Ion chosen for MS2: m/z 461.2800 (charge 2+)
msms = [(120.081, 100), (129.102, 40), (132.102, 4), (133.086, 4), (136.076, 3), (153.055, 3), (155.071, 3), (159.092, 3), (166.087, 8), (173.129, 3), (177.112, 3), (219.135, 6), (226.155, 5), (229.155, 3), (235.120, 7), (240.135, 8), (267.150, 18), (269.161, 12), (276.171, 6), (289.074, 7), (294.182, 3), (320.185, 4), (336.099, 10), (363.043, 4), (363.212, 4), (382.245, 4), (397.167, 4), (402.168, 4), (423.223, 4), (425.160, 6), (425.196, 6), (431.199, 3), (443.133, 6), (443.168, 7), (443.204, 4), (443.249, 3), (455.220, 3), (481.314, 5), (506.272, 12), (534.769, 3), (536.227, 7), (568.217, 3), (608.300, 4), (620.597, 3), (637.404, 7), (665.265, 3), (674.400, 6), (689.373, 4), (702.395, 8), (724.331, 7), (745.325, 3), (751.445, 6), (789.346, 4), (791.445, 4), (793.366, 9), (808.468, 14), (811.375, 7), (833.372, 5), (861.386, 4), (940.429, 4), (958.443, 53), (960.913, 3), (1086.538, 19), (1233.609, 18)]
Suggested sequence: IGNGVVIHL
Conf.: 90%
Competing matches: none
PTMs: none
Molecular formula: C42H72N12O11
Precursor mass error: +1.2 ppm
Bond coverage: 7 of 8
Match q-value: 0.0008
Precursor neutral mass: 920.545 Da
Stretches of unproven order: G4-V5
Ions assigned: 132.102: y(1), 269.161: y(2), 382.245: y(3), 481.314: y(4), 637.404: y(6), 751.445: y(7), 791.445: y(8)-NH3, 808.468: y(8)
Likely interfering peptide: FFKPHWDEKF (3+, m/z 460.90): 166.087: y(1), 294.182: y(2), 423.223: y(3), 724.331: y(5), 861.386: y(6), 958.443: y(7), 1086.538: y(8), 1233.609: y(9)

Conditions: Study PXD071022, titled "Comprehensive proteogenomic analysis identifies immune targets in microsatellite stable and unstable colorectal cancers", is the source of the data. The origin of the sample is Homo sapiens. Conditions of this sample: material: primary tumor tissue (colon); clinical group: mucinous adenocarcinoma; extract: HLA class I peptides (W6/32 immunoprecipitation). The peptides under study were measured in the absence of a protease digestion step. Spectrometer: Orbitrap Ascend.